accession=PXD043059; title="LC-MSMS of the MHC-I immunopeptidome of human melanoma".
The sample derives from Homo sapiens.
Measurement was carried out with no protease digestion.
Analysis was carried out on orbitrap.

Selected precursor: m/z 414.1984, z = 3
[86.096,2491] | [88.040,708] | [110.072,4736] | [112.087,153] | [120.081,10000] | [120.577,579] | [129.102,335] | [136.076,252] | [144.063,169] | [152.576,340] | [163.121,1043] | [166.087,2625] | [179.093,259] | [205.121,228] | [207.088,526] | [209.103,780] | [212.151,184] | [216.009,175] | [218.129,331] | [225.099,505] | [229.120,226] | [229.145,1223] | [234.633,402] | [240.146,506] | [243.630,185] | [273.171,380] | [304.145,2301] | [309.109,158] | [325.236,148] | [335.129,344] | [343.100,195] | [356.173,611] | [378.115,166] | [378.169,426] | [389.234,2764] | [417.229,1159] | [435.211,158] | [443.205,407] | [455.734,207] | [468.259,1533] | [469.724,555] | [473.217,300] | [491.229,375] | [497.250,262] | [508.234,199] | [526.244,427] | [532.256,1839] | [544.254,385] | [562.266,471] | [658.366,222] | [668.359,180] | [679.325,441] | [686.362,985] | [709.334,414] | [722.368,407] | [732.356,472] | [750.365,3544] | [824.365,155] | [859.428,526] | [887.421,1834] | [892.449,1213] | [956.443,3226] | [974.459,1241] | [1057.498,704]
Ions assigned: 166.09 y1, 491.23 y4, 562.27 y5, 709.33 y6, 824.37 y7, 304.15 b2, 152.58 b2++, 417.23 b3, 532.26 b4, 679.33 b5, 750.37 b6, 887.42 b7, 974.46 b8, 473.22 y4-H2O, 544.25 y5-H2O, 240.15 b2-CH4SO, 144.06 b2-NH3++, 468.26 b4-CH4SO, 686.36 b6-CH4SO, 732.36 b6-H2O, 435.21 b7-H2O++, 956.44 b8-H2O, 1057.50 b9-H2O, 389.23 a3, 722.37 a6, 859.43 a7, 207.09 int(HS-H2O), 209.10 int(AH), 225.10 int(HS), 229.12 int(ID), 356.17 int(FAH), 443.21 int(FAHS), 86.10 immonium L/I, 88.04 immonium D, 110.07 immonium H, 112.09 immonium R-NH3, 120.08 immonium F
Top hit: RM(+15.99)IDFAHSTF
Match probability: 0.99
PTMs: oxidation on M2 | Molecular formula: C55H81N15O16S | Neutral mass: 1239.573 Da | Order taken from the database: R1-M2